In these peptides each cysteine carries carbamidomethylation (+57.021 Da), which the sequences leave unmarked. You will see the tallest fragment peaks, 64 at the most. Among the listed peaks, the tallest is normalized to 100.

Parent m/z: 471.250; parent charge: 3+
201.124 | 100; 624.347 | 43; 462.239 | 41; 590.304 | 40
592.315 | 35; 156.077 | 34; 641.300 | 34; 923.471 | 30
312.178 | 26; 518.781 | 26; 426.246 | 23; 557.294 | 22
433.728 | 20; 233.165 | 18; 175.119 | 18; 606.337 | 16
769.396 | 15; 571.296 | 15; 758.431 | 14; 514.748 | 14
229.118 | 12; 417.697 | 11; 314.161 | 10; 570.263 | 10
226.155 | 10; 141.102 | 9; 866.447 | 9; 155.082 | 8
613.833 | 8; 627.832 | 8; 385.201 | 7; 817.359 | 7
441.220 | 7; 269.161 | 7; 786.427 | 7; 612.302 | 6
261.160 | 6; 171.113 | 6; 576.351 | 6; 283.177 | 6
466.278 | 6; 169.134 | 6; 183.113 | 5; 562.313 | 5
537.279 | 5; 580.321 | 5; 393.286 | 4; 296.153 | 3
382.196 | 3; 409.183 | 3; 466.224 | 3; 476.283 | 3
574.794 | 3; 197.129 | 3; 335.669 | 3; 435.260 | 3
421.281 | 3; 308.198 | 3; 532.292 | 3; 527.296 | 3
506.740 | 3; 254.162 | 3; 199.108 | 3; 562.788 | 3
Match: DLFIGPKAEEHR [toss-up, 50%]; or DIFIGPKAEEHR [toss-up, 50%]
Peak assignments (first sequence): [(155.082, "internal GP"), (171.113, "internal IG"), (175.119, "y1"), (201.124, "a2"), (226.155, "internal PK"), (229.118, "b2"), (233.165, "internal LF-CO"), (261.160, "internal LF"), (283.177, "internal GPK"), (312.178, "y2"), (385.201, "y6++"), (433.728, "y7++"), (441.220, "y3"), (462.239, "y8++"), (518.781, "y9++"), (570.263, "y4"), (592.315, "y10++"), (641.300, "y5"), (769.396, "y6"), (866.447, "y7"), (923.471, "y8")]

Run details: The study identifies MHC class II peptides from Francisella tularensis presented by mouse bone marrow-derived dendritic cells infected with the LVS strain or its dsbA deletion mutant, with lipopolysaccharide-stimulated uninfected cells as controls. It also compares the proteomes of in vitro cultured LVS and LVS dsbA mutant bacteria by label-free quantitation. There was no protease digestion in this experiment. The peptides were measured on Q Exactive.